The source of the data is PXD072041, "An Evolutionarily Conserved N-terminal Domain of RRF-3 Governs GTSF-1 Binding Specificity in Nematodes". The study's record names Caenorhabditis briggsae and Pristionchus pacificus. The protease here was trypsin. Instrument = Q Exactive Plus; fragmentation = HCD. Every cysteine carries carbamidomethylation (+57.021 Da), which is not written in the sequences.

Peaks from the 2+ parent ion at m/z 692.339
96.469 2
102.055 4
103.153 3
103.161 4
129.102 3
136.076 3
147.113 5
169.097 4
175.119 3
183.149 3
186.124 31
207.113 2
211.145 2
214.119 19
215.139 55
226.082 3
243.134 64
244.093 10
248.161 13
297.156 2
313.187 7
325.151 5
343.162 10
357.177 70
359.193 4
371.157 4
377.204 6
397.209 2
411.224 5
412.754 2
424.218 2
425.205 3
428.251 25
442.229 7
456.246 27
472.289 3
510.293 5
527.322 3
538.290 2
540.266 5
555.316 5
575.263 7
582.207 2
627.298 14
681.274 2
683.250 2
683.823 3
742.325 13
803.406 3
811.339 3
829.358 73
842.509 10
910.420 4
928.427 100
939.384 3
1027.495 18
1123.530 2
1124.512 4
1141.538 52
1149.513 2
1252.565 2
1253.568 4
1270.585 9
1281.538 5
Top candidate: IENVVSDSYETK
Estimated confidence: near certain
Calculated mass: 1382.6565 Da | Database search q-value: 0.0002 | Protein match: Lam-1 (WBGene00098403, A0A2A6CB13) | Residues: 92-103 | Taxon: Pristionchus pacificus | Measured neutral mass: 1382.663 Da
Fragment assignments:
96.469 2 unassigned
102.055 4 immonium E
103.153 3 unassigned
103.161 4 unassigned
129.102 3 y1-H2O
136.076 3 immonium Y
147.113 5 y1
169.097 4 unassigned
175.119 3 unassigned
183.149 3 unassigned
186.124 31 int NV-CO
207.113 2 unassigned
211.145 2 unassigned
214.119 19 int NV
215.139 55 a2
226.082 3 int EN-H2O
243.134 64 b2
244.093 10 int EN
248.161 13 y2
297.156 2 unassigned
313.187 7 int NVV
325.151 5 int ENV-H2O
343.162 10 int ENV
357.177 70 b3
359.193 4 y3-H2O
371.157 4 unassigned
377.204 6 y3
397.209 2 unassigned
411.224 5 unassigned
412.754 2 unassigned
424.218 2 unassigned
425.205 3 unassigned
428.251 25 a4
442.229 7 int ENVV
456.246 27 b4
472.289 3 unassigned
510.293 5 unassigned
527.322 3 a5
538.290 2 b5-NH3
540.266 5 y4
555.316 5 b5
575.263 7 unassigned
582.207 2 unassigned
627.298 14 y5
681.274 2 unassigned
683.250 2 unassigned
683.823 3 prec-NH3²⁺
742.325 13 y6
803.406 3 unassigned
811.339 3 unassigned
829.358 73 y7
842.509 10 unassigned
910.420 4 y8-H2O
928.427 100 y8
939.384 3 unassigned
1027.495 18 y9
1123.530 2 y10-H2O
1124.512 4 y10-NH3
1141.538 52 y10
1149.513 2 unassigned
1252.565 2 y11-H2O
1253.568 4 unassigned
1270.585 9 y11
1281.538 5 unassigned